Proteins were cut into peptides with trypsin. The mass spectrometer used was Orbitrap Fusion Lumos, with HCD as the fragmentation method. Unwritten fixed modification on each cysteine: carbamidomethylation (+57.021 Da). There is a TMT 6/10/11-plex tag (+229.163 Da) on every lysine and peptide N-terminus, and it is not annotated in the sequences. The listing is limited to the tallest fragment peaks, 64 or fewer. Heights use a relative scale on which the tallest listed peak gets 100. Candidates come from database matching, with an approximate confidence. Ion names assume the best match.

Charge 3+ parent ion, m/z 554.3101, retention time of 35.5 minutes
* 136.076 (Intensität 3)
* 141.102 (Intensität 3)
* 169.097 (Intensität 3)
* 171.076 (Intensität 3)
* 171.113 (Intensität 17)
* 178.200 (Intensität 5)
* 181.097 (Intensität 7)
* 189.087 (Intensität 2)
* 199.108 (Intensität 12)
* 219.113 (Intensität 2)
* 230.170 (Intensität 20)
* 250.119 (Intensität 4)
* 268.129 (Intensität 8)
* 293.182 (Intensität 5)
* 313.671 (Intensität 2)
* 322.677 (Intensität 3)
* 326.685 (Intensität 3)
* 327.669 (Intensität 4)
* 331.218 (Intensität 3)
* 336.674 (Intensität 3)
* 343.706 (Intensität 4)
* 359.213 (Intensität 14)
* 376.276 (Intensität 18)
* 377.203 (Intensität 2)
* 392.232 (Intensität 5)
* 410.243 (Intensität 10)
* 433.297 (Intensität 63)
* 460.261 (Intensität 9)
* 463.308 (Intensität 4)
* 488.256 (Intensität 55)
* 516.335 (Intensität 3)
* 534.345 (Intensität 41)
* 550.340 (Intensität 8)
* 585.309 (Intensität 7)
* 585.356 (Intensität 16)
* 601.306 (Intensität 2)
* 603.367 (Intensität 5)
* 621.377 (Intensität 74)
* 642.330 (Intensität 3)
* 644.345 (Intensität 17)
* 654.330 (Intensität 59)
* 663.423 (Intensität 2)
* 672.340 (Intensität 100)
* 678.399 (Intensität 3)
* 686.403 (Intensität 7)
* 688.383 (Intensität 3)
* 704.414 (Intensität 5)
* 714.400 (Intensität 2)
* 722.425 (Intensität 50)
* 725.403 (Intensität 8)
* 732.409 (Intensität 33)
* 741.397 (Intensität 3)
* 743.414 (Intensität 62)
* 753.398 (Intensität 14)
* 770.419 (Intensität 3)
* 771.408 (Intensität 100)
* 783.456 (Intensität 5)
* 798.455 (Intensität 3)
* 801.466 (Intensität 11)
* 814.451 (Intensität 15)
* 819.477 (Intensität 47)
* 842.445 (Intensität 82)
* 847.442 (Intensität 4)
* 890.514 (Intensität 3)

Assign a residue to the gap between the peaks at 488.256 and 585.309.
The spacing comes out at 97.053. That corresponds to proline (P), residue mass 97.053.

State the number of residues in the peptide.
It contains 12 residues.

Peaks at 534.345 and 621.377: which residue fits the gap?
The peaks are 87.032 apart, matching serine (S) with residue mass 87.032.

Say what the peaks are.
| m/z | ion |
|---|---|
| 141.102 | AP-CO internal |
| 169.097 | AP internal |
| 171.076 | TS-H2O internal |
| 171.113 | VA internal |
| 181.097 | PT-H2O internal |
| 189.087 | TS internal |
| 199.108 | PT internal |
| 230.170 | tag ion |
| 331.218 | a(1) |
| 359.213 | b(1) |
| 376.276 | y(1) |
| 410.243 | y(6)²⁺ |
| 433.297 | y(2) |
| 460.261 | a(2) |
| 488.256 | b(2) |
| 516.335 | y(3)-H2O |
| 534.345 | y(3) |
| 585.309 | b(3) |
| 603.367 | y(4)-H2O |
| 621.377 | y(4) |
| 644.345 | a(4) |
| 654.330 | b(4)-H2O |
| 672.340 | b(4) |
| 704.414 | y(5)-H2O |
| 722.425 | y(5) |
| 743.414 | a(5) |
| 753.398 | b(5)-H2O |
| 771.408 | b(5) |
| 801.466 | y(6)-H2O |
| 814.451 | a(6) |
| 819.477 | y(6) |
| 842.445 | b(6) |
| 890.514 | y(7) |

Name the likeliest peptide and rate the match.
  EEPSVAPTSTGK 99%

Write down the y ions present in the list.
y1, y2, y3, y4, y5, y6 and y7.